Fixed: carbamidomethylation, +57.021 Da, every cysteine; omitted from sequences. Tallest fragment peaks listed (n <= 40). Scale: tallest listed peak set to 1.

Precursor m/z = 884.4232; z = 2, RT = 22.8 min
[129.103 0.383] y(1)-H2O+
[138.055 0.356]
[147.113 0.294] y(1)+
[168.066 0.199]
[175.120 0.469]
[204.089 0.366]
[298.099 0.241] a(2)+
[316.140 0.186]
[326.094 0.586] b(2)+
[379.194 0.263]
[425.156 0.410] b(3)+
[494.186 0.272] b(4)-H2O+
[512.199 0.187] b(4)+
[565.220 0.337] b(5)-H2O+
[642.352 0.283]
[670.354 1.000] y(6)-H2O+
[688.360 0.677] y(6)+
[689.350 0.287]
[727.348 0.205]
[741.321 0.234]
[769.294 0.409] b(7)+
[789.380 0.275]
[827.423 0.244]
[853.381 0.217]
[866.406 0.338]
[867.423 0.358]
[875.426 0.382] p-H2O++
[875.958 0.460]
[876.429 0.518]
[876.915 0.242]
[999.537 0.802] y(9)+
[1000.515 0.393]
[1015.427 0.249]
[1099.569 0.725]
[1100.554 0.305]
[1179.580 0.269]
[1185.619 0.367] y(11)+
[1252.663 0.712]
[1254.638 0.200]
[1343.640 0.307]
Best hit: [Formyl]-HCVSAGEPITPDVTEK 40%
Observed mass: 1766.832 Da

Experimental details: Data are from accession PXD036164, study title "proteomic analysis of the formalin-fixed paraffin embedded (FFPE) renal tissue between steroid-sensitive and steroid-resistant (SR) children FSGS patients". Sample source (organism): Homo sapiens. Conditions of this sample: material: kidney biopsy, formalin-fixed paraffin-embedded; clinical group: focal segmental glomerulosclerosis (children). Digestion was done with trypsin. The fragmentation method was HCD, and the measurements were made on Q Exactive HF.